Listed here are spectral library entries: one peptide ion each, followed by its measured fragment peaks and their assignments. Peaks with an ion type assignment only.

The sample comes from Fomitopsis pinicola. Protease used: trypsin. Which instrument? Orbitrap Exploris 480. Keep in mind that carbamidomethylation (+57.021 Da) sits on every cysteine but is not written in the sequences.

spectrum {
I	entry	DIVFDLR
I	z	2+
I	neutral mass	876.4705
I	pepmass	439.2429
120.08; 149 = imm. F
175.12; 106 = y1
201.12; 999 = a2
229.12; 264 = b2
288.20; 632 = y2
550.30; 116 = y4
649.37; 462 = y5
}
Confidence in the match: 98%

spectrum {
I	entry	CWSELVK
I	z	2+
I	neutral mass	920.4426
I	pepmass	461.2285
129.10; 520 = y1-H2O
130.09; 607 = y1-NH3
133.04; 420 = a1
147.11; 999 = y1
159.09; 151 = imm. W
217.08; 280 = internal-SE
246.18; 207 = y2
319.12; 699 = a2
330.17; 418 = internal-SEL
347.12; 163 = b2
359.26; 197 = y3
488.31; 159 = y4
545.18; 198 = b4-H2O
575.34; 843 = y5
761.42; 200 = y6
}
Confidence in the match: 99%

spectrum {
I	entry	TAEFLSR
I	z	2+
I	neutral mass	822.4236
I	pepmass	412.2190
120.08; 195 = imm. F
145.10; 999 = a2
173.09; 416 = b2
175.12; 332 = y1
201.12; 130 = internal-LS
262.15; 149 = y2
375.23; 176 = y3
522.30; 364 = y4
651.35; 658 = y5
}
Confidence in the match: 99%